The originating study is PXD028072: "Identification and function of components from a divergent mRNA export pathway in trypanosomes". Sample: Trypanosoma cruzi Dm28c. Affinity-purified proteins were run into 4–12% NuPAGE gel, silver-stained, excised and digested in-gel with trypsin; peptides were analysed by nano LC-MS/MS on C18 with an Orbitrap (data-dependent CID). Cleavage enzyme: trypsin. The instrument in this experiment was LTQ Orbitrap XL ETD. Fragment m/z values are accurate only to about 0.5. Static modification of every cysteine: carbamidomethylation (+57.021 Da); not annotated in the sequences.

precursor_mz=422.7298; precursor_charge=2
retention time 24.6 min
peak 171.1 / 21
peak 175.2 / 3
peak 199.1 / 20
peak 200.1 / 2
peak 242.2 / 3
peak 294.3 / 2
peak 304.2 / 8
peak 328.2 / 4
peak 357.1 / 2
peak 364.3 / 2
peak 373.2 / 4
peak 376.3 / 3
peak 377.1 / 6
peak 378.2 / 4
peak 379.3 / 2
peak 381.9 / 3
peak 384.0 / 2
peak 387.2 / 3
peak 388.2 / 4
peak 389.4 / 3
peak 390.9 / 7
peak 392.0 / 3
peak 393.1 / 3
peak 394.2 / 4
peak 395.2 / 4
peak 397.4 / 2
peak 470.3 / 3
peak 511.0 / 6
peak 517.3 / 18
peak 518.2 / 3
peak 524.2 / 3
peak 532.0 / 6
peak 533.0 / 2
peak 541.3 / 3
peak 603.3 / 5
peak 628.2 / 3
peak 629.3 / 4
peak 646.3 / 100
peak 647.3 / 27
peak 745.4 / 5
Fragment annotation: y1 +R at 175.2, y2 +E at 304.2, y4 +NV at 517.3, y5 +E at 646.3, y6 +V at 745.4, y6++ at 373.2, b2 +VV at 199.1, b3 +E at 328.2, b5 +NV at 541.3, y5-NH3 at 629.3, b5-NH3 at 524.2, a2 at 171.1, y4 iso1 at 518.2, y5 iso1 at 647.3
Shortlist:
- VVENVER (high, 99%)
Modified residues: none; Chemical formula: C35H61N11O13; Explained intensity: 71%; Protein's organism: Trypanosoma cruzi; Order not shown by the fragments: N4-V5